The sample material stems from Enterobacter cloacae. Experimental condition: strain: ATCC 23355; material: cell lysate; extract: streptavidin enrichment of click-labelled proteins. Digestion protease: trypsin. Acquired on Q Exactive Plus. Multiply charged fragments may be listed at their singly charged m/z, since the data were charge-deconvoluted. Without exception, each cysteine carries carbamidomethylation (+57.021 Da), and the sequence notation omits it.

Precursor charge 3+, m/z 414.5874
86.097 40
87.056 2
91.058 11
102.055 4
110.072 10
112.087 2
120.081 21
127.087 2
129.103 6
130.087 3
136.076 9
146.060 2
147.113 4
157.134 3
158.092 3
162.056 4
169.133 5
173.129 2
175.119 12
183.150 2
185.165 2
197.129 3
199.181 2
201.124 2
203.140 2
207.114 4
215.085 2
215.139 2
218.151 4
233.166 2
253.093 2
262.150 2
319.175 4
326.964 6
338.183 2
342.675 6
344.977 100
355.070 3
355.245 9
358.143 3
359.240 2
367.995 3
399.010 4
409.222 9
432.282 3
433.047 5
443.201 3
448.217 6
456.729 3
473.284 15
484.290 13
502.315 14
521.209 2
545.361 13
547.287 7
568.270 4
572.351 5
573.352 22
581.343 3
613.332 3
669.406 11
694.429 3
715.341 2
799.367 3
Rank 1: RVVFAPVNLAR
Chance of being right: 99%
Runners-up: none close
Modifications: none
Elemental formula: C57H96N18O13
Monoisotopic mass: 1240.7404 Da
Precursor error: -0.0 ppm
Intensity explained: 37%
Bond coverage: 7 of 10
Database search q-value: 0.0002
Precursor neutral mass: 1240.740 Da
Fragment matches: 86.097 L/I immonium, 87.056 N immonium, 112.087 R-NH3 immonium, 120.081 F immonium, 158.092 y1-NH3, 175.119 y1, 355.245 b3, 359.240 y3, 473.284 y4, 502.315 b4, 545.361 a5, 572.351 y5, 573.352 b5, 669.406 y6